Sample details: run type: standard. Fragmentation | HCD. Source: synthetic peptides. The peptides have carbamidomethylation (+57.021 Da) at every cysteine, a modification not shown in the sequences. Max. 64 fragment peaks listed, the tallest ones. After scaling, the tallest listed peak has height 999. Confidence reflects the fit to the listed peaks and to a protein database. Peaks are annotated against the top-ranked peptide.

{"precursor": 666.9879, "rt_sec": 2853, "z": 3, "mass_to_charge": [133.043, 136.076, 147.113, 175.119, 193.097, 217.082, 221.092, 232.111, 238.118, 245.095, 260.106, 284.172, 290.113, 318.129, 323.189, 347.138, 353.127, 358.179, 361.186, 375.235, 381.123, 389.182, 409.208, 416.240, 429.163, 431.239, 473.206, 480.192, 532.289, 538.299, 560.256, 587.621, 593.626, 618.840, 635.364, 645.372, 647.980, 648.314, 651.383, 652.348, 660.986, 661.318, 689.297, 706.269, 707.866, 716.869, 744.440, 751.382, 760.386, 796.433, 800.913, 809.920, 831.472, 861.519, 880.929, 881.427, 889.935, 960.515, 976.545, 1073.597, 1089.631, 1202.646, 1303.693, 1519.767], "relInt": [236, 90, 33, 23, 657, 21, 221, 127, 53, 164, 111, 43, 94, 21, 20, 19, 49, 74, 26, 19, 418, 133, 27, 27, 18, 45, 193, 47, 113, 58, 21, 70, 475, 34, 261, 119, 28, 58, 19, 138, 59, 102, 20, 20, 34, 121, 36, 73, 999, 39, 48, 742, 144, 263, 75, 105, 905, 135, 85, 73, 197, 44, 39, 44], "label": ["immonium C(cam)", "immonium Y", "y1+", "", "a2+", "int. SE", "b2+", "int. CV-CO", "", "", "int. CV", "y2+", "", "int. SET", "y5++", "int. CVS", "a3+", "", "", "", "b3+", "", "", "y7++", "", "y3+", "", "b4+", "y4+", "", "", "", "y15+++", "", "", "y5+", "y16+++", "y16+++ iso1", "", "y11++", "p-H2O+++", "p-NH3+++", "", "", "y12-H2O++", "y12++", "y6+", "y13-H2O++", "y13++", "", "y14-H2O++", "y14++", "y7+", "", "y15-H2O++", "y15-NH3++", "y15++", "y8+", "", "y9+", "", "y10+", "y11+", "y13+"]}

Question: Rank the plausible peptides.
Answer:
- GYCVSETELESVLTFHK [confident]